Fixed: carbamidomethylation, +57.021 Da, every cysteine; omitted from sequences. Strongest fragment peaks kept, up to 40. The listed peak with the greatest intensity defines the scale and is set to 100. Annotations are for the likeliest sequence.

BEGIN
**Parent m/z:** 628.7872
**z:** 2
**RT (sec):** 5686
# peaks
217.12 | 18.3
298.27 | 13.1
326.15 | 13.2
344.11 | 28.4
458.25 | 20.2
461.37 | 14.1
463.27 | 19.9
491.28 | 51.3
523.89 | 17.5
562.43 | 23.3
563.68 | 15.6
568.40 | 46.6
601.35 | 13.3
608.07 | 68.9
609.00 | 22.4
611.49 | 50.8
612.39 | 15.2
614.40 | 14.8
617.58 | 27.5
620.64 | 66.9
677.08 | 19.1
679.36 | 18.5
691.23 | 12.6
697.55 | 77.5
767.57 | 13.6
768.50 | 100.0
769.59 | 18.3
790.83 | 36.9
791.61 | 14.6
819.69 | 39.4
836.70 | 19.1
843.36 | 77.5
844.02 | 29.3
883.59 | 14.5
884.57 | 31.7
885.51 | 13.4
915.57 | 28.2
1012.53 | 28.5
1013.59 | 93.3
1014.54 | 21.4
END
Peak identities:
298.27 → y2+
461.37 → y3+
608.07 → y4+
768.50 → y5+
883.59 → y6+
1012.53 → y7+
217.12 → a2+
609.00 → y4+ iso1
769.59 → y5+ iso1
Putative peptide: MLEDCFYIR(+10.01) (tentative); or MLEDCFYLR(+10.01) (tentative)
I/L variants: identical fragment masses.

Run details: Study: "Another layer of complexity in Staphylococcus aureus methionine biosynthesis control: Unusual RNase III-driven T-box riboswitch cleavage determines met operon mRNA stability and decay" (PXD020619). Material from Staphylococcus aureus subsp. aureus str. Newman was analysed. The study examines how a T-box riboswitch and RNase III/RNase J-mediated RNA decay control the methionine biosynthesis operon metICFE-mdh in Staphylococcus aureus. For proteomics, bacteria grown in chemically defined medium without methionine were given methionine and sampled over time, both for label-free protein quantification and for protein half-life determination by a SILAC-style heavy/light arginine and lysine medium switch. Proteolytic enzyme: trypsin. Method used for fragmentation: CID. MS2 resolution: low (0.5 m/z tolerance).